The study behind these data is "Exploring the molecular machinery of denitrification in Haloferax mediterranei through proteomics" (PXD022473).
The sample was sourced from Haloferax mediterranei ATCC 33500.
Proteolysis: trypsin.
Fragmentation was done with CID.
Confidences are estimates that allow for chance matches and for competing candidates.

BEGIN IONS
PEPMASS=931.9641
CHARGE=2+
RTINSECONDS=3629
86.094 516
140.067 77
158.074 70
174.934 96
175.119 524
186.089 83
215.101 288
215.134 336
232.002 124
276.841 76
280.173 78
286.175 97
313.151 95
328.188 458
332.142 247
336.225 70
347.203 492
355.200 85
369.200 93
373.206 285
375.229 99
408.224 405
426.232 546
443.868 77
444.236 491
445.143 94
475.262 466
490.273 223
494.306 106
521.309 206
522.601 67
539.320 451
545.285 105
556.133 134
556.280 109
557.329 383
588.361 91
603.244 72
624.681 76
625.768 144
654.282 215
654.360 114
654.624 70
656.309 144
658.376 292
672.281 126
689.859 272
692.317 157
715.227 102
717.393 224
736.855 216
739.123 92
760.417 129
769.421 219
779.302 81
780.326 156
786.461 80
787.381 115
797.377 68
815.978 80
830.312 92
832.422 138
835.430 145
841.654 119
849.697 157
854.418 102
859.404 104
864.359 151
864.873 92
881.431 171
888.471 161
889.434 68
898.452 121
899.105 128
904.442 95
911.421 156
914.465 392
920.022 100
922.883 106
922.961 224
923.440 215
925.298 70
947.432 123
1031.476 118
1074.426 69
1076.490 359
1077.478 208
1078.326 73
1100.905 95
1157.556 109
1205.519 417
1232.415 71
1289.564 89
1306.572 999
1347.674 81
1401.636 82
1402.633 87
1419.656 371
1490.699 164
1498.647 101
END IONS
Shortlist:
#1 GTLTAITEEDDELQATR 90%
Modifications: none; Error: +12.4 ppm; Backbone bonds with an ion: 11 of 16; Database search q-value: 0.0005; Precursor neutral mass: 1861.914 Da; Order not shown by the fragments: G1-T4, E12-L13, A15-T16
Peak annotations: y11 at 1306.572 | b5-18 at 426.232 | y1 at 175.119 | imm L/I at 86.094 | y3 at 347.203 | y4 at 475.262 | b6-18 at 539.320 | y10 at 1205.519 | b6 at 557.329 | y12 at 1419.656 | y9 at 1076.490 | b7 at 658.376 | b4 at 373.206 | y6 at 717.393 | precursor-18^2+ at 922.961 | b8-18 at 769.421 | y13-18^2+ at 736.855 | precursor-17^2+ at 923.440 | y13 at 1490.699 | y7 at 832.422 | y8 at 947.432 | b9-18 at 898.452 | b10 at 1031.476 | y14-18^2+ at 787.381 | int LTA at 286.175 | y11-17 at 1289.564 | y12-17 at 1402.633 | b4-18 at 355.200 | y12-18 at 1401.636